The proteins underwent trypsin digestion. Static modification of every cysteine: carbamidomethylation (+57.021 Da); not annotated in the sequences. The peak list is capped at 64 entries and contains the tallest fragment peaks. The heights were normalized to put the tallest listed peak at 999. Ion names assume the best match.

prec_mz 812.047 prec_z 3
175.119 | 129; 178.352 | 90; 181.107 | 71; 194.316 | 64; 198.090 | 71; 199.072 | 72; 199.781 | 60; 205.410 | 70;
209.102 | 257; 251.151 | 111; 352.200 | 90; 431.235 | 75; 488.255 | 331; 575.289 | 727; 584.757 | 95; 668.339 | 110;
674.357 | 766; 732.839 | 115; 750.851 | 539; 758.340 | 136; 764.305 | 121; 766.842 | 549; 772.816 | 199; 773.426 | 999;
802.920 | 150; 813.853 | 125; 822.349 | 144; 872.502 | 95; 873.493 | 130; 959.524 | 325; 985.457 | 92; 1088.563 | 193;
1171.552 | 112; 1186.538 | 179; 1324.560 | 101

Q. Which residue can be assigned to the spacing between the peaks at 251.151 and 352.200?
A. That is a gap of 101.049, so it matches threonine (T) (residue mass 101.048).

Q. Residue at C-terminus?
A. That is arginine (R).

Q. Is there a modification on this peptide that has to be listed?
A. No.

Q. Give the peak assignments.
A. 175.119 (y1 +R), 431.235 (y3 +QQ), 488.255 (y4 +G), 575.289 (y5 +S), 674.357 (y6 +V), 773.426 (y7 +V), 872.502 (y8 +V), 959.524 (y9 +S), 1088.563 (y10 +E), 251.151 (b2 +IH), 352.200 (b3 +T), 668.339 (b7), 985.457 (b10 +TTD), 1186.538 (b12 +NS), 584.757 (b12-H2O++), 772.816 (b15-H2O++), 822.349 (b16-H2O++)

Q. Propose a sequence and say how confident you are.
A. IHTASGTTTDNSCESVVVSGQQR
Confidence: high

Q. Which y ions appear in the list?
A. y1, y3, y4, y5, y6, y7, y8, y9 and y10.

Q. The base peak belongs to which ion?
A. That peak, m/z 773.426, is y7: the last 7 residues (VVSGQQR), charge 1+.

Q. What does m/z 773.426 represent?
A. m/z 773.426 is assigned as y7, that is, the last 7 residues (VVSGQQR), charge 1+.

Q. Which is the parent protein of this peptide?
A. Homeobox-leucine zipper protein ATHB-9 (ATHB-9, O04292), residues 125 to 147 (not unique: other genes encoding it, 2).